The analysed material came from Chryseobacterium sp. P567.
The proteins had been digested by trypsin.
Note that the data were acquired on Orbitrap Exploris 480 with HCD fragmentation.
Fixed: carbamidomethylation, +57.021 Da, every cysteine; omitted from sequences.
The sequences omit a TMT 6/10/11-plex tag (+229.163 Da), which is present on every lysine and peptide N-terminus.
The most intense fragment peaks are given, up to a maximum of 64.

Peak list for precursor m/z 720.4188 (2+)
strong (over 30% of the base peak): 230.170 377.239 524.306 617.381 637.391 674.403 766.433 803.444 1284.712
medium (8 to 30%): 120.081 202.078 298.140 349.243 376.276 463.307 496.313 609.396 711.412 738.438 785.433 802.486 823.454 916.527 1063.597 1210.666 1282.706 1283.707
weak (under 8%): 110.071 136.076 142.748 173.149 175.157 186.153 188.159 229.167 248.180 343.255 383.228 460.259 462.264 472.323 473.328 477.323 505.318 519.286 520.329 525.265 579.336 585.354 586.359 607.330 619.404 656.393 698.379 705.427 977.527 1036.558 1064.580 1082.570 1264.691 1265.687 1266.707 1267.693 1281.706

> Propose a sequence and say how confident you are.
FFIEGPGSK
Reliability: 0.99

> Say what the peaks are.
whole tag at 230.170, y5 at 674.403, b2 at 524.306, b1 at 377.239, b4 at 766.433, y6 at 803.444, y4 at 617.381, b3 at 637.391, y8 at 1063.597, y1 at 376.276, y7 at 916.527, b5 at 823.454, a1 at 349.243, a2 at 496.313, y6-18 at 785.433, y2 at 463.307, a3 at 609.396, prec-18^2 at 711.412, a4 at 738.438, Imm-F at 120.081, b7 at 977.527, y3 at 520.329, y5-18 at 656.393

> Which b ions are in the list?
b1, b2, b3, b4, b5 and b7.

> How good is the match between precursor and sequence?
Calc. m/z 720.4186, error +0.3 ppm.

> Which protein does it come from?
Aminomethyltransferase (gcvT, A0A0N0IXK9, Chryseobacterium indologenes), residues 54 to 62.